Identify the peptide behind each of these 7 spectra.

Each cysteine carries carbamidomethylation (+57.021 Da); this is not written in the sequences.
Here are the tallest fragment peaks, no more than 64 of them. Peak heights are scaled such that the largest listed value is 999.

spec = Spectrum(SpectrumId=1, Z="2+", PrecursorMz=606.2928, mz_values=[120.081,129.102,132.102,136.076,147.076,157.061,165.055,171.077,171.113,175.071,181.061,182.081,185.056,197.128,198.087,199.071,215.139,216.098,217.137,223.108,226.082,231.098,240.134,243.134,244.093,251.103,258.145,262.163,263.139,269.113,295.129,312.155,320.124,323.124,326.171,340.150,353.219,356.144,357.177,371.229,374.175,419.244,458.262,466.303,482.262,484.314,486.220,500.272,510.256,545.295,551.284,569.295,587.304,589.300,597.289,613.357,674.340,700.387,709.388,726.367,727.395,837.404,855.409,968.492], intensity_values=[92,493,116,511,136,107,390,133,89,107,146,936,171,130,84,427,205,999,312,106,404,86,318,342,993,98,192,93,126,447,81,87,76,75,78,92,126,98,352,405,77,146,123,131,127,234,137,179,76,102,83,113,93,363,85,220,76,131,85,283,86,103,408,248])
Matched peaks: 182.08 (y1), 269.11 (y2), 356.14 (y3), 726.37 (y6), 855.41 (y7), 968.49 (y8), 244.09 (b2), 357.18 (b3), 486.22 (b4), 727.40 (b6), 251.10 (y2-H2O), 837.40 (y7-H2O), 226.08 (b2-H2O), 340.15 (b3-NH3), 709.39 (b6-H2O), 216.10 (a2), 597.29 (parent-H2O^2+), 147.08 (SS-CO internal), 157.06 (SS-H2O internal), 175.07 (SS internal), 215.14 (EI-CO internal), 240.13 (EK-H2O internal), 243.13 (EI internal), 258.15 (EK internal), 353.22 (IEK-H2O internal), 371.23 (IEK internal), 458.26 (KIES internal), 484.31 (IEKI internal), 500.27 (EIEK internal), 136.08 (imm. Y)
Proposed peptide: NEIEKIESSY
Confidence in the match: very likely, 90%
Could also be: none
Molecular formula: C52H82N12O21
Monoisotopic mass: 1210.5717 Da
Residues whose order the peaks leave open: N1-E2, K5-I6

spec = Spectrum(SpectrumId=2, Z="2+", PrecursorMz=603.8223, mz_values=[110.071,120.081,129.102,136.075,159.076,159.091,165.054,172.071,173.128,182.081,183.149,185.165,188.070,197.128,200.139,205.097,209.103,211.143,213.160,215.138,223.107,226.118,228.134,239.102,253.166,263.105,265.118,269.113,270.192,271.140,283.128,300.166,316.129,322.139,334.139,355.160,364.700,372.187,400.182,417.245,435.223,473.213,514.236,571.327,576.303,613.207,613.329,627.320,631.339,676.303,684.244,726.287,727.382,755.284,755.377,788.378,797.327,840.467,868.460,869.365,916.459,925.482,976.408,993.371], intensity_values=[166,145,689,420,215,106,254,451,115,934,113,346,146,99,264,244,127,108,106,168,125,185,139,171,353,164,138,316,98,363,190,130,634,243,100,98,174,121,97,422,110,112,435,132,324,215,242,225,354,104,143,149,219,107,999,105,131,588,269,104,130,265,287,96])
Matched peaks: 182.08 (y1), 269.11 (y2), 576.30 (y5), 228.13 (b2), 631.34 (b6), 364.70 (b7^2+), 613.33 (b6-H2O), 200.14 (a2), 136.08 (imm. Y)
Proposed peptide: NLKSTSPPLSY
Confidence in the match: very likely, 95%
Could also be: none
Molecular formula: C54H87N13O18
Monoisotopic mass: 1205.6292 Da
Source protein: Prion-like (glutamine/asparagine-rich) domain bearing protein pqn-59 (pqn-59, O61708)
Taxon: Caenorhabditis elegans
Residues whose order the peaks leave open: N1-L2, K3-S6, P8-L9

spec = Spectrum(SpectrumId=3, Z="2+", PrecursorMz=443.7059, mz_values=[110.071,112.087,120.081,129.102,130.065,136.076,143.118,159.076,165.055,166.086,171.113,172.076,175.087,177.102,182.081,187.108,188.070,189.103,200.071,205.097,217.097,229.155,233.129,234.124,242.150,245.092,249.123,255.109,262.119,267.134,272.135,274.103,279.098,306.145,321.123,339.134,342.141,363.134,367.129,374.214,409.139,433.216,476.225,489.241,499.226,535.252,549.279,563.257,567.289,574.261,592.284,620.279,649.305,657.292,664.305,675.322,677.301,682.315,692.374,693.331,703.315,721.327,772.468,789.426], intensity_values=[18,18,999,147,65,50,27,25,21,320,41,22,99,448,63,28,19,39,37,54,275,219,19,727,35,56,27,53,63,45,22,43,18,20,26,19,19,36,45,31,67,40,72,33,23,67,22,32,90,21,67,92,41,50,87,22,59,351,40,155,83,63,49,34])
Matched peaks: 166.09 (y1), 267.13 (y2), 567.29 (y5), 682.32 (y6), 205.10 (b2), 476.23 (b4), 563.26 (b5), 620.28 (b6), 721.33 (b7), 249.12 (y2-H2O), 306.15 (y3-H2O), 549.28 (y5-H2O), 664.31 (y6-H2O), 703.32 (b7-H2O), 177.10 (a2), 592.28 (a6), 693.33 (a7), 159.08 (GT internal), 272.14 (DR internal), 112.09 (imm. R-NH3), 120.08 (imm. F)
Proposed peptide: GFDRSGTF
Confidence in the match: very likely, 95%
Could also be: none
Molecular formula: C39H55N11O13
Monoisotopic mass: 885.3981 Da
Source protein: Alcohol dehydrogenase 1 (adh-1, Q17334)
Taxon: Caenorhabditis elegans
Residues whose order the peaks leave open: G1-F2

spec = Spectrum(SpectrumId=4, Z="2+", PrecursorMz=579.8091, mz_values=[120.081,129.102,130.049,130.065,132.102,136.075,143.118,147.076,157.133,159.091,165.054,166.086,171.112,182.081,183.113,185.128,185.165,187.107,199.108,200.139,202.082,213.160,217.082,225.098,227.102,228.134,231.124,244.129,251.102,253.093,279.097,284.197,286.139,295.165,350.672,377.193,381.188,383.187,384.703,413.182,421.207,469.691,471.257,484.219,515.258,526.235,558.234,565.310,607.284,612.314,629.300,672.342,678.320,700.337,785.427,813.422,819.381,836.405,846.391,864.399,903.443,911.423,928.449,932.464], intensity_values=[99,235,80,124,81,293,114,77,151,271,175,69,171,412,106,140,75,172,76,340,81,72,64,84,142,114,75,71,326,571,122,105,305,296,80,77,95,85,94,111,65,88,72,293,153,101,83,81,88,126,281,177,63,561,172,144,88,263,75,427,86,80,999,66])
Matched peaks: 132.10 (y1), 515.26 (b5), 629.30 (b6), 700.34 (b7), 350.67 (b7^2+), 813.42 (b8), 928.45 (b9), 213.16 (y2-H2O), 911.42 (b9-NH3), 672.34 (a7), 785.43 (a8), 244.13 (SVG internal)
Proposed peptide: RSVGDNAIDVL
Confidence in the match: very likely, 95%
Could also be: none
Molecular formula: C48H83N15O18
Monoisotopic mass: 1157.6041 Da
Source protein: ATP-dependent RNA helicase (CELE_F55F8.2, P91340)
Taxon: Caenorhabditis elegans
Residues whose order the peaks leave open: R1-D5

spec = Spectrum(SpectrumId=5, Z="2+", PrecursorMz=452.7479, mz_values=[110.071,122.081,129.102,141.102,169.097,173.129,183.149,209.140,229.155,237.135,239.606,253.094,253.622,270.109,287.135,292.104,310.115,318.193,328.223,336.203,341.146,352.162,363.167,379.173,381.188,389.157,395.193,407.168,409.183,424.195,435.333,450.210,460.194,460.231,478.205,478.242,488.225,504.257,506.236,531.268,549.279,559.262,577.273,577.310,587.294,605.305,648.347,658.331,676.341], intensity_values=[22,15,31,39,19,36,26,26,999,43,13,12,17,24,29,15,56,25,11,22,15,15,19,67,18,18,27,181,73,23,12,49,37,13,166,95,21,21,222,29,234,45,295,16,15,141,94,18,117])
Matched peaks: 229.16 (y2), 328.22 (y3), 169.10 (b2), 341.15 (b4), 478.21 (b5), 239.61 (b5^2+), 577.27 (b6), 676.34 (b7), 460.19 (b5-H2O), 559.26 (b6-H2O), 658.33 (b7-H2O), 141.10 (a2), 450.21 (a5), 549.28 (a6), 648.35 (a7), 209.14 (HV-CO internal), 237.14 (HV internal), 253.09 (DH internal), 270.11 (PGD internal), 310.12 (GDH internal), 336.20 (HVV internal), 352.16 (DHV internal), 407.17 (PGDH internal), 409.18 (GDHV internal), 506.24 (PGDHV internal), 605.31 (PGDHVV internal), 110.07 (imm. H)
Proposed peptide: APGDHVVPL
Confidence in the match: very likely, 90%
Could also be: none
Molecular formula: C41H65N11O12
Monoisotopic mass: 903.4814 Da
Source protein: Alcohol dehydrogenase class-3 (adh-5, Q17335)
Taxon: Caenorhabditis elegans
Residues whose order the peaks leave open: A1-P2, G3-D4, P8-L9

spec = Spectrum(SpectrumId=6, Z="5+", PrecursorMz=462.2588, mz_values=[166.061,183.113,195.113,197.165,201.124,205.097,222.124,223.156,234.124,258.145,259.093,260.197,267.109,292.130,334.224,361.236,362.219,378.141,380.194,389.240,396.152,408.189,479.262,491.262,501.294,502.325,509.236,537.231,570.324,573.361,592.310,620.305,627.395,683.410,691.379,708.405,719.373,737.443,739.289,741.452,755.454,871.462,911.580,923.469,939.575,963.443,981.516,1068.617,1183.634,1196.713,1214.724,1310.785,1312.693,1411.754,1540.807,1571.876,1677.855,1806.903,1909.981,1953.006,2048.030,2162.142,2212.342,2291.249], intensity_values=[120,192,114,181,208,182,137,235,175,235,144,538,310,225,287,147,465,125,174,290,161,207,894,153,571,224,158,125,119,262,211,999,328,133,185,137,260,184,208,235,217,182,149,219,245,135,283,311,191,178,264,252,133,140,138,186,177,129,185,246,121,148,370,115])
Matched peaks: 260.20 (y2), 389.24 (y3), 502.33 (y4), 573.36 (y5), 1571.88 (y13), 683.41 (y6-H2O), 1310.79 (y11-NH3), 2162.14 (y18-NH3), 361.24 (b3-H2O), 362.22 (b3-NH3), 491.26 (b4-NH3), 620.31 (b5-NH3), 719.37 (b6-NH3), 963.44 (b8-NH3), 378.14 (HEE-H2O internal), 380.19 (LHE internal), 396.15 (HEE internal), 509.24 (LHEE internal)
Proposed peptide: KLHEEVEDDRKVKQALEKL
Confidence in the match: very likely, 90%
Could also be: none
Molecular formula: C100H171N29O33
Monoisotopic mass: 2306.2594 Da
Source protein: Putative H/ACA ribonucleoprotein complex subunit 4 (dkc-1, O17919)
Taxon: Caenorhabditis elegans
Residues whose order the peaks leave open: K1-V6, E7-Q14, K18-L19

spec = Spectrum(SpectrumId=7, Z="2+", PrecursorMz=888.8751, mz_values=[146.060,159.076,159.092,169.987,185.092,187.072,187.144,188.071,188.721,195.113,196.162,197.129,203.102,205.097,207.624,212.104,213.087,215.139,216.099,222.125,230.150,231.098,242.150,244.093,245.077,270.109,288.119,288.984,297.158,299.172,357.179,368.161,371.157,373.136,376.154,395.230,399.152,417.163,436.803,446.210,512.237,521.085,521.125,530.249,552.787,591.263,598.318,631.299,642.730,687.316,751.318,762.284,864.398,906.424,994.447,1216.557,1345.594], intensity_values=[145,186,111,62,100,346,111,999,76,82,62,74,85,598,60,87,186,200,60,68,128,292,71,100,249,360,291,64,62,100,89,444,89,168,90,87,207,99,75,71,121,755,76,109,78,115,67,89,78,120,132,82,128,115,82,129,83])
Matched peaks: 205.10 (y1), 368.16 (y2), 187.07 (b2), 288.12 (b3), 417.16 (b4), 530.25 (b5), 631.30 (b6), 906.42 (b8), 270.11 (b3-H2O), 399.15 (b4-H2O), 512.24 (b5-H2O), 1216.56 (b11-CH4SO), 1345.59 (b12-CH4SO), 159.08 (a2), 373.14 (QDE internal), 159.09 (imm. W)
Proposed peptide: GETELTKM[Oxidation]MQDEYW
Confidence in the match: very likely, 95%
Could also be: none
Molecular formula: C76H113N17O28S2
Monoisotopic mass: 1775.7382 Da
Source protein: Lupus La protein (ssb-1, O01806)
Taxon: Caenorhabditis elegans
Residues whose order the peaks leave open: G1-E2, K7-M8, M9-E12

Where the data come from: Origin (species): Caenorhabditis elegans. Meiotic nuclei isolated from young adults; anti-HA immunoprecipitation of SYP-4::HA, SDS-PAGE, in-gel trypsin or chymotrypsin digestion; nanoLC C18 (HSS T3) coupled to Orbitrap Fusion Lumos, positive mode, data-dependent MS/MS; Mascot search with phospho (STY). Enzyme used for proteolysis: chymotrypsin.